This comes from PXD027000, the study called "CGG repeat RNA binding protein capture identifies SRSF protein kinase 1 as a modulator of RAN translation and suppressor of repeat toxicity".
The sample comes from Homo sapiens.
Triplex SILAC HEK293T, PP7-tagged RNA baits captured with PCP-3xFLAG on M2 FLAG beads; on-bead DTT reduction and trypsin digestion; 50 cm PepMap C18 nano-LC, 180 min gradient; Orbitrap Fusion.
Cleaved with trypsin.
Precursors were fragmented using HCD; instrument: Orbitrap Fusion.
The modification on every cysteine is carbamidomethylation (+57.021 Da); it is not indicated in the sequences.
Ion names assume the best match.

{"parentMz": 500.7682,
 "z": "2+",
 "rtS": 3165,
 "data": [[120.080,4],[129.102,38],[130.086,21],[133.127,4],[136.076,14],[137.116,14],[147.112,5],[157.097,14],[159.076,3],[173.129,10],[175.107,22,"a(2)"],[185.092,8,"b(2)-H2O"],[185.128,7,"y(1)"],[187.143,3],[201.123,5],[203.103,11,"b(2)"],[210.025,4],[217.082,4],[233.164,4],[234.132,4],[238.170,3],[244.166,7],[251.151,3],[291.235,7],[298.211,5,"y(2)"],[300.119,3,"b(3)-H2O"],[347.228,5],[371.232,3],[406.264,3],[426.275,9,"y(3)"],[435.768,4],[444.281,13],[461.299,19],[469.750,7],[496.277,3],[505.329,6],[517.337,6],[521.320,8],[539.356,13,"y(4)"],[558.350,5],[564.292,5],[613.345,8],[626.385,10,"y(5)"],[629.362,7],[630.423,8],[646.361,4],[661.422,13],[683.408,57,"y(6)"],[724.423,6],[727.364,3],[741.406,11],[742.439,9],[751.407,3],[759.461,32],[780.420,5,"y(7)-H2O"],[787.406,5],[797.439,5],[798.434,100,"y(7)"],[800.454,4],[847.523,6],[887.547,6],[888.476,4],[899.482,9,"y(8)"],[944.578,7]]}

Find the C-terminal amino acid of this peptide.
Arginine (R)

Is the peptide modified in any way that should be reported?
Yes, it carries a heavy SILAC label on R9.

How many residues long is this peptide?
It has 9 residues.

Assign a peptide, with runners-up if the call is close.
TTDGSLQIR[+10.0083] (99%)